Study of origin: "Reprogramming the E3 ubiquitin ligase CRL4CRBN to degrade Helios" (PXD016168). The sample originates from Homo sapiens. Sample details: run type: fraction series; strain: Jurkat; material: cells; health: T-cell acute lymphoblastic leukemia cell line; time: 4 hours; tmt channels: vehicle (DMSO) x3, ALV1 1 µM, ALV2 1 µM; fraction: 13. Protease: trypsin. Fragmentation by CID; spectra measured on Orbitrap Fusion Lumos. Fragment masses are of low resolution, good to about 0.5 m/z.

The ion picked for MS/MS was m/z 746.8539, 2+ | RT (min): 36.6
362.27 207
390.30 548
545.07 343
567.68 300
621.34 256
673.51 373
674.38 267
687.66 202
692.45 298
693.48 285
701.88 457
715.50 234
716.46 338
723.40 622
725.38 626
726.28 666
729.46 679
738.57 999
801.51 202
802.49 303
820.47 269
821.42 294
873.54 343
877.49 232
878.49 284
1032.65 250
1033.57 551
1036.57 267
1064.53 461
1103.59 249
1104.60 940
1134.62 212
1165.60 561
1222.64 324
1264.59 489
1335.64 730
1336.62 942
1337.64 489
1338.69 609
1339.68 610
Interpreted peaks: b1 at 390.30; y6 at 673.51; b5-H2O at 802.49; b4 at 692.45; b5 at 820.47; b3 at 621.34; y9 at 1032.65; y10 at 1103.59; b6 at 877.49; a1 at 362.27; y7 at 801.51
Proposed sequence: [TMT6plex]-C[Carbamidomethyl]AC[Carbamidomethyl]AQGWTGPR, very strong
Theoretical neutral mass: 1491.6914 Da
Mass error: +1.2 ppm
Matched intensity: 18%
Backbone bonds with an ion: 6 of 10
From protein: Neurogenic locus notch homolog protein 3 (NOTCH3, Q9UM47)
Location: 1361-1371
Organism: Homo sapiens
Observed mass: 1491.693 Da
Order not shown by the fragments: W7-R11